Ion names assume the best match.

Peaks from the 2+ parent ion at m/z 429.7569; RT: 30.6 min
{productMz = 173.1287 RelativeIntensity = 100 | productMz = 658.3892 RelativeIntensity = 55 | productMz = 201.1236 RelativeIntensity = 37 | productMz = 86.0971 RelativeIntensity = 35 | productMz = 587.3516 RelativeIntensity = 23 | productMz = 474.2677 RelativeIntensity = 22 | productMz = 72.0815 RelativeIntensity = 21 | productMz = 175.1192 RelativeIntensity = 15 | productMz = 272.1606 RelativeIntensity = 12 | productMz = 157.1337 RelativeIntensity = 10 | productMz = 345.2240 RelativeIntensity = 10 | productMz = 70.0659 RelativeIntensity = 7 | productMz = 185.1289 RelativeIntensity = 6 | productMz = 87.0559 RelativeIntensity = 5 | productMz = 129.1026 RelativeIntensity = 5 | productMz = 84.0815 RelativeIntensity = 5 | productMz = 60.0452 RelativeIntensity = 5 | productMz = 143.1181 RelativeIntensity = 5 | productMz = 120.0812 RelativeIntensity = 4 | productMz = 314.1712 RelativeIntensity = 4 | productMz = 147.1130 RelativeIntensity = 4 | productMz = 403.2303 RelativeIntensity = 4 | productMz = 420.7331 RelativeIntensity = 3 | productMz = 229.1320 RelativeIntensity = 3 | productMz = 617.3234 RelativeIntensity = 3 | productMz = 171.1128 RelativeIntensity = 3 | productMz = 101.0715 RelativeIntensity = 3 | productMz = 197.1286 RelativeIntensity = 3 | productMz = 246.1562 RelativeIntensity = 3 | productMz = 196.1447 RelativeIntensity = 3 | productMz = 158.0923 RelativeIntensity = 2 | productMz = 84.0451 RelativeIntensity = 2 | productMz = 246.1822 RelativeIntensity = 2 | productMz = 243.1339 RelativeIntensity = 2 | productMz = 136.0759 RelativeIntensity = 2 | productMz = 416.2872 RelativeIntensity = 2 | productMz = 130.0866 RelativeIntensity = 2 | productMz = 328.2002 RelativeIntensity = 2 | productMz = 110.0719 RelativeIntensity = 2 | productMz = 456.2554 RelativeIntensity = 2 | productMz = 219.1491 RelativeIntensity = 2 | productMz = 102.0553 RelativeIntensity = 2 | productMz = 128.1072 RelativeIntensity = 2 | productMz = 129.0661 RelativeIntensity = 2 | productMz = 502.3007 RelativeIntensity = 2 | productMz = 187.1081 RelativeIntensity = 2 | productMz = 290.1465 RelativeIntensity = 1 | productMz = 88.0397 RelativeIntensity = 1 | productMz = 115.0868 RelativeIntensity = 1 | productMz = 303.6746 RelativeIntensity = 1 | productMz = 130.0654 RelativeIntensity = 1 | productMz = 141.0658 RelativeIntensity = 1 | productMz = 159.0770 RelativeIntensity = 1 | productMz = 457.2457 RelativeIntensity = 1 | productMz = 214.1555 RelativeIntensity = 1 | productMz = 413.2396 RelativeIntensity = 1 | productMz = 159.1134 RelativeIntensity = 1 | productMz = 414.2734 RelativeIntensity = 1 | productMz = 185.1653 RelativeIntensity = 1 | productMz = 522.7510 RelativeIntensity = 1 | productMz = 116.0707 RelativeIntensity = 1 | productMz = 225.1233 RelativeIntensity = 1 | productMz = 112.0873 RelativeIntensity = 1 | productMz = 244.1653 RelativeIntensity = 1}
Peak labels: 175.1192: y1+ +R, 246.1562: y2+ +A, 345.2240: y3+ +V, 474.2677: y4+ +E, 587.3516: y5+ +L, 658.3892: y6+ +A, 201.1236: b2+ +SL, 272.1606: b3+ +A, 158.0923: y1-NH3+, 229.1320: y2-NH3+, 328.2002: y3-NH3+, 456.2554: y4-H2O+, 457.2457: y4-NH3+, 60.0452: a1+, 173.1287: a2+, 244.1653: a3+, 143.1181: int(VA-CO), 157.1337: int(LA-CO), 171.1128: int(VA), 185.1289: int(LA), 225.1233: int(LE-H2O), 243.1339: int(LE), 314.1712: int(ALE), 413.2396: int(ALEV), 72.0815: immonium V, 84.0451: immonium E-H2O, 86.0971: immonium L/I, 102.0553: immonium E, 112.0873: immonium R-NH3
Sequence: SLALEVAR [firm, 99%]
Molecular formula: C37H67N11O12
Theoretical neutral mass: 857.4971 Da
Precursor mass error: +2.5 ppm
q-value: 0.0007

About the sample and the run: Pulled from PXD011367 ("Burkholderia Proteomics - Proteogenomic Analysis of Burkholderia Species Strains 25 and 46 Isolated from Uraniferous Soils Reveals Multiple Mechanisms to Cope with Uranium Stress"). The biological source of the sample is Burkholderia sp. H5.7(2011). Sample details: strain: SRS-46; genome: SAMN08567954; material: cells; treatment: untreated (no uranium); dose: 0 µM uranium; time: 1 day; medium: 4 M medium with 0.04% yeast extract. Proteins were digested with trypsin. The mass spectrometer was Q Exactive.